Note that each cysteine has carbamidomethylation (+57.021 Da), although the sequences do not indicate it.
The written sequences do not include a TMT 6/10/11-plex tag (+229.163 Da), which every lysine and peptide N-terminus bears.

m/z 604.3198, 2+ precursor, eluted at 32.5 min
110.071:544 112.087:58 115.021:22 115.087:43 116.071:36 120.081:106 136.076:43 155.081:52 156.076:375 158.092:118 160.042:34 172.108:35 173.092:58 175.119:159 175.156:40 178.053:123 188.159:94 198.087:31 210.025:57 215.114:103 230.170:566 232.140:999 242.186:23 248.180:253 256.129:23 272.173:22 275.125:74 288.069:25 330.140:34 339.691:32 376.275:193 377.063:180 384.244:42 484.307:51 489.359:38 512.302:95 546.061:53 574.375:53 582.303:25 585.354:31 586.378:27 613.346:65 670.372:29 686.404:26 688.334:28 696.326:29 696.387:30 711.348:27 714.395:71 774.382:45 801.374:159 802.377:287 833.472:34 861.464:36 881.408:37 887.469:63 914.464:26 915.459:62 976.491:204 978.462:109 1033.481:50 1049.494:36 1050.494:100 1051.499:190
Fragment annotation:
- 175.119: y1 +R
- 232.140: y2 +G
- 696.326: y6
- 881.408: y8 +GQ
- 384.244: b2 +PG
- 512.302: b3 +Q
- 613.346: b4 +T
- 714.395: b5 +T
- 861.464: b6 +F
- 976.491: b7 +D
- 158.092: y1-NH3
- 215.114: y2-NH3
- 330.140: y3-NH3
- 696.387: b5-H2O
- 484.307: a3
- 585.354: a4
- 686.404: a5
- 833.472: a6
- 112.087: immonium R-NH3
- 120.081: immonium F
- 230.170: tag ion
Ranked matches:
1) PGQTTFDGR, 99%
Modifications: only the fixed ones; Formula: C49[13C]4H83N14[15N]O17; Error: +4.5 ppm; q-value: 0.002; Observed mass: 1206.625 Da

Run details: Cleavage enzyme: trypsin.